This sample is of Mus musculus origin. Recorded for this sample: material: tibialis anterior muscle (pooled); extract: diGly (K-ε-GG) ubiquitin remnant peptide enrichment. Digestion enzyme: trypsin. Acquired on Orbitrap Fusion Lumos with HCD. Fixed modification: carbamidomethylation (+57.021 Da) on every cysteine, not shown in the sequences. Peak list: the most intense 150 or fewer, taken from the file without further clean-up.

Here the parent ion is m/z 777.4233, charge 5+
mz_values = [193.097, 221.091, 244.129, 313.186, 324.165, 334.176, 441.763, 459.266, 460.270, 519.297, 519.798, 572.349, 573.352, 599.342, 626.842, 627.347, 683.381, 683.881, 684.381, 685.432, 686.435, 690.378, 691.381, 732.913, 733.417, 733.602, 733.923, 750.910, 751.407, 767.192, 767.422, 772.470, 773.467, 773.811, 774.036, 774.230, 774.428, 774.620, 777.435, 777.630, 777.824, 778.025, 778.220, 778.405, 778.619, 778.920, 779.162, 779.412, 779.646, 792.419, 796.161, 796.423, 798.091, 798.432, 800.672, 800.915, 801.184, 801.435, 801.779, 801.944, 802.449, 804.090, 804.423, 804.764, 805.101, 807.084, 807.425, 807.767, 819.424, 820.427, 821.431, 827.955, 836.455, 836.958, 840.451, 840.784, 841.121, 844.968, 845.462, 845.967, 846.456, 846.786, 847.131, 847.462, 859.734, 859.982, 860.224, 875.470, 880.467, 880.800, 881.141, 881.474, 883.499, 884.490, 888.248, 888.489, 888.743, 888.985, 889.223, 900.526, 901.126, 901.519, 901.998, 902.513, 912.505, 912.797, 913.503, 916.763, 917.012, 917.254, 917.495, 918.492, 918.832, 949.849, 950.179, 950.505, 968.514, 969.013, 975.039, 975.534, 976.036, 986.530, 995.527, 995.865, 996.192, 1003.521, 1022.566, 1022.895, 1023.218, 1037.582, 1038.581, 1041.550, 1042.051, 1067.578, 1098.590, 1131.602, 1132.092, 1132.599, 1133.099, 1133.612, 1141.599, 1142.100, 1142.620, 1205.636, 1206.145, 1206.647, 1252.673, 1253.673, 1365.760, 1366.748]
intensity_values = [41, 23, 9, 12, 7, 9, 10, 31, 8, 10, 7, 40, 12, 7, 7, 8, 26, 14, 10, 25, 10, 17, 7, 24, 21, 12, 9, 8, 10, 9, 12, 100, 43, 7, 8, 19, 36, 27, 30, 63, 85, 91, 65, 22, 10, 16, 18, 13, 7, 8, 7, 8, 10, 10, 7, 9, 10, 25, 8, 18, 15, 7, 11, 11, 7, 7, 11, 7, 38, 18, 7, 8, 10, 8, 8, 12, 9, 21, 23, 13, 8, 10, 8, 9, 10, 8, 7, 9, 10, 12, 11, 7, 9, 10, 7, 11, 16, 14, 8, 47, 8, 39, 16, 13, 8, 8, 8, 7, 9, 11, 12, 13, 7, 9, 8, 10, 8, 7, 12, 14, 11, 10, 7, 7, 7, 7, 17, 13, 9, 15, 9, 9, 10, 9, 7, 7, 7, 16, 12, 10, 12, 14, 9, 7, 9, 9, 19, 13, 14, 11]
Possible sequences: {"GYLDKLEPSKITKFENAFLSHVISQHQSLLGNIR": "high, 99%"}
Theoretical neutral mass: 3882.0792 Da | Mass error: +0.2 ppm | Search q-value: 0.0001 | Observed mass: 3882.080 Da | Order not fixed by the main ion series: G1-Y2, D4-L6, P8-S9, T12-K13, F14-E15, N16-A17, S24-Q25, G31-R34
Fragment assignments:
193.097  a2
221.091  b2
244.129  int DK
313.186  int PSK
324.165  int SHV
334.176  b3
441.763  y8-H2O 2+
459.266  y4
460.270  y4 M+1
519.297  y9 2+
519.798  y9 2+ M+1
572.349  y5
573.352  y5 M+1
626.842  y11 2+
627.347  y11 2+ M+1
683.381  y12 2+
683.881  y12 2+ M+1
684.381  y12 2+ M+2
685.432  y6
686.435  y6 M+1
690.378  b6
691.381  b6 M+1
732.913  y13 2+
733.417  y13 2+ M+1
733.923  y13 2+ M+2
772.470  y7
773.467  y7 M+1
773.811  precursor-H2O 5+
801.435  y14 2+
804.090  y21 3+
804.423  y21 3+ M+1
804.764  y21 3+ M+2
805.101  y21 3+ M+3
807.084  b21 3+
807.425  b21 3+ M+1
807.767  b21 3+ M+2
819.424  b7
820.427  b7 M+1
821.431  b7 M+2
836.455  y15-NH3 2+
836.958  y15-NH3 2+ M+1
844.968  y15 2+
845.462  y15 2+ M+1
845.967  y15 2+ M+2
875.470  b15 2+
880.467  y23 3+
880.800  y23 3+ M+1
881.141  y23 3+ M+2
881.474  y23 3+ M+3
883.499  y8-NH3
900.526  y8
975.039  y17 2+
975.534  y17 2+ M+1
976.036  y17 2+ M+2
1003.521  b9
1037.582  y9
1038.581  y9 M+1
1041.550  b18 2+
1042.051  b18 2+ M+1
1067.578  y19 2+
1131.602  b10
1132.599  b20-H2O 2+
1133.099  b20-H2O 2+ M+1
1141.599  b20 2+
1142.100  b20 2+ M+1
1205.636  y21 2+
1206.145  y21 2+ M+1
1206.647  y21 2+ M+2
1252.673  y11
1253.673  y11 M+1
1365.760  y12